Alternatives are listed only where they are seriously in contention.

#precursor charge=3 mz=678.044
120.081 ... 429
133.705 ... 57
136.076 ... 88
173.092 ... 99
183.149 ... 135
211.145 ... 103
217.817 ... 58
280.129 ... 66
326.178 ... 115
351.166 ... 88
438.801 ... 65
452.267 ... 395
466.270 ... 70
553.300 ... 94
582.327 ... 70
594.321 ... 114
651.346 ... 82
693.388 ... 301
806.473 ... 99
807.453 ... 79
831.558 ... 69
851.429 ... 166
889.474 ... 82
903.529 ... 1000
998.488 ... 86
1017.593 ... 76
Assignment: EAPALATQSFLPIVQAFTK (confidence 0.90)
Intensity explained: 81%
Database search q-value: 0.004
Protein: Isocitrate dehydrogenase [NADP] (Celly_0015, F0RFA8)
Observed mass: 2031.110 Da
Peptide ends: one end was not made by the enzyme
Order not fixed by the main ion series: E1-A6, T7-L11, A16-K19
Peak identities: imm. F (120.081), a2 (173.092), internal LP-CO (183.149), internal LP (211.145), b3-H2O (280.129), b4-H2O (351.166), y8^2 (452.267), y4 (466.270), b6 (553.300), internal PALATQ (582.327), y5 (594.321), y6 (693.388), y7 (806.473), b9-H2O (851.429), y8 (903.529), b10-H2O (998.488)

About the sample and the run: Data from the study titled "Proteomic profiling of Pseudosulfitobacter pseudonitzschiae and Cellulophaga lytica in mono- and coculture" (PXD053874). Organisms in this study: Cellulophaga lytica and Pseudosulfitobacter pseudonitzschiae. The sample: material: cells from agar colonies; medium: RMAR agar (1.2% agar). The protease here was trypsin. The peptide ions were fragmented by HCD; the mass spectrometer was Orbitrap Exploris 480.